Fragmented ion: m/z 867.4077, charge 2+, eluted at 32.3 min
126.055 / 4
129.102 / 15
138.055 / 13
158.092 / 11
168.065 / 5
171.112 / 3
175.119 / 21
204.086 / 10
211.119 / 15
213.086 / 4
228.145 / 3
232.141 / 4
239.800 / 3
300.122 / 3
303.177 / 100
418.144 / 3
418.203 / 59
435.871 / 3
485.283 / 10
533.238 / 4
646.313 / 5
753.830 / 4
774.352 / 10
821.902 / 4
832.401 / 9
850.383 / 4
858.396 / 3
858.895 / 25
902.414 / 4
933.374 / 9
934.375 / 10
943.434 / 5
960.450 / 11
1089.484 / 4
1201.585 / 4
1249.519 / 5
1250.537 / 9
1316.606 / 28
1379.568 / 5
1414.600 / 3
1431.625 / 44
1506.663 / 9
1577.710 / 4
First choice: ARKEC[+57.0215]EQWLDDAGR, probability 99%
Mods: carbamidomethylation on C5
Elemental formula: C71H112N24O25S
Calculated mass: 1732.7951 Da
Precursor error: +3.3 ppm
Intensity explained: 78%
Bond coverage: 11 of 13
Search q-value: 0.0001
Organism: Dreissena polymorpha
What each peak is:
ion	m/z
y1-17	158.092
y1	175.119
b2-17	211.119
b2	228.145
y2	232.141
y3	303.177
y4	418.203
b4	485.283
y5	533.238
y6	646.313
y12^2+	753.830
b6	774.352
y7	832.401
prec-18^2+	858.396
prec-17^2+	858.895
b7	902.414
y8-17	943.434
y8	960.450
y9	1089.484
b9	1201.585
y10	1249.519
b10	1316.606
b11-17	1414.600
b11	1431.625
y12	1506.663

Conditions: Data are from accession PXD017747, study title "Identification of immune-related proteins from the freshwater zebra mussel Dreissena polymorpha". Origin (species): Dreissena polymorpha. The protease used was trypsin. The instrument was Q Exactive HF.